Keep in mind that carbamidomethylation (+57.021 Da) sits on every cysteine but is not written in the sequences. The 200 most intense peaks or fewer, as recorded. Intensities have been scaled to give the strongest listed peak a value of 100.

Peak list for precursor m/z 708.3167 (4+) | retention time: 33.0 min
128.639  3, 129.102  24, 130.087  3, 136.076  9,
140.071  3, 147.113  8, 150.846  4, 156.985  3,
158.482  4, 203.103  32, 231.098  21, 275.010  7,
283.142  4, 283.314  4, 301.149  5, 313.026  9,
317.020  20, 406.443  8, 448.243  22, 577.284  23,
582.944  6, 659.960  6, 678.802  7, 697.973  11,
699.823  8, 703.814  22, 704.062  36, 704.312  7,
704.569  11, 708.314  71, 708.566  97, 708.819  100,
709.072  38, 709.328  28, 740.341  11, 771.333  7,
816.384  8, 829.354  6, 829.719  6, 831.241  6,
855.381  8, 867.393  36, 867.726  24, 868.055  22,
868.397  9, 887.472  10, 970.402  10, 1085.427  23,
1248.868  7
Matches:
1. TEDKLKDNDTENKDVDDDYETAEK - 0.90
Modified residues: none; Error: +2.3 ppm; Matched intensity: 79%; Protein: AT-rich interactive domain-containing protein 4A (ARID4A, P29374); Protein positions: 489-512; Protein's organism: Homo sapiens; Observed mass: 2829.238 Da
Fragment assignments: 708.819 is precursor^4+ 13C2, 708.566 is precursor^4+ 13C, 708.314 is precursor^4+, 709.072 is precursor^4+ 13C3, 867.393 is y22^3+, 704.062 is precursor-NH3^4+, 203.103 is a2, 867.726 is y22^3+ 13C, 129.102 is y1-H2O, 577.284 is y5, 1085.427 is y9, 703.814 is precursor-H2O^4+, 868.055 is y22^3+ 13C2, 448.243 is y4, 231.098 is b2, 704.569 is precursor-NH3^4+ 13C2, 740.341 is y6, 970.402 is y8, 868.397 is y22^3+ 13C3, 136.076 is imm Y, 855.381 is y7, 147.113 is y1, 704.312 is precursor-NH3^4+ 13C, 771.333 is y13^2+, 130.087 is y1-NH3

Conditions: Organism: Homo sapiens. The digestion used trypsin. Precursors were fragmented using HCD.